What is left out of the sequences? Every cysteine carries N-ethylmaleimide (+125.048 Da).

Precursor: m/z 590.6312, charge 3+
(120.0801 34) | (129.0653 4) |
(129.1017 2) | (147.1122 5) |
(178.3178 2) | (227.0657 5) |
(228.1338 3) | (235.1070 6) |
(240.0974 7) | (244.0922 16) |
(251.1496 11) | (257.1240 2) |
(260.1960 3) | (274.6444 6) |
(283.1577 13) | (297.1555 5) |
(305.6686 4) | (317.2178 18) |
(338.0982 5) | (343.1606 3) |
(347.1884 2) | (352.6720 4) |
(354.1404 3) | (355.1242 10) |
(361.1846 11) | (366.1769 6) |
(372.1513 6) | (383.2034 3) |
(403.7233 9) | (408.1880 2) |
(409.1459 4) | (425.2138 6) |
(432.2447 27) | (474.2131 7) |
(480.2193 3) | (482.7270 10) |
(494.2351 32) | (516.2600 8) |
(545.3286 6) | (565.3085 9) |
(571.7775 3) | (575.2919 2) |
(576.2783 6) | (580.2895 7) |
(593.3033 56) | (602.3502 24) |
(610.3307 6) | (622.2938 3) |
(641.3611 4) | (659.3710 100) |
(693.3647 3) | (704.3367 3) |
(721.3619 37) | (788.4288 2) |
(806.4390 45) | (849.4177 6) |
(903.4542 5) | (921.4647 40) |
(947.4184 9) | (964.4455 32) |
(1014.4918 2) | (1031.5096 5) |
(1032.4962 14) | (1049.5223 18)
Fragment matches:
imm(F): 120.0801
y1-H2O: 129.1017
y1: 147.1122
internal QV: 228.1338
internal DQ: 244.0922
b2: 251.1496
internal QQ: 257.1240
y2: 260.1960
b5 2+: 297.1555
y3: 317.2178
internal DQV: 343.1606
b6-NH3 2+: 352.6720
b6 2+: 361.1846
b3: 366.1769
internal QQD: 372.1513
y8 2+: 403.7233
b7 2+: 425.2138
y4: 432.2447
b8-NH3 2+: 474.2131
internal HDQV: 480.2193
b8 2+: 482.7270
b4: 494.2351
y10-H2O 2+: 516.2600
y5: 545.3286
a5: 565.3085
b5-H2O: 575.2919
b5-NH3: 576.2783
y11-H2O 2+: 580.2895
b5: 593.3033
y6: 602.3502
y7-H2O: 641.3611
y7: 659.3710
a6: 693.3647
b6-NH3: 704.3367
b6: 721.3619
y8-H2O: 788.4288
y8: 806.4390
b7: 849.4177
y9-H2O: 903.4542
y9: 921.4647
b8-NH3: 947.4184
b8: 964.4455
y10-H2O: 1031.5096
y10-NH3: 1032.4962
y10: 1049.5223
Best match: LHDQVQQDFGGLDGLK
Assignment confidence: very strong
Could also be: nothing close
Mods: none
Precursor mass error: -1.5 ppm
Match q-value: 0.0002
Measured neutral mass: 1768.872 Da

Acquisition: Species listed for the study: Yarrowia lipolytica and Rhodotorula toruloides. Sample details: strain: IFO0880; material: cells; method: label-free data-dependent acquisition, Orbitrap Fusion Lumos. Enzyme: trypsin. MS/MS fragmentation: HCD.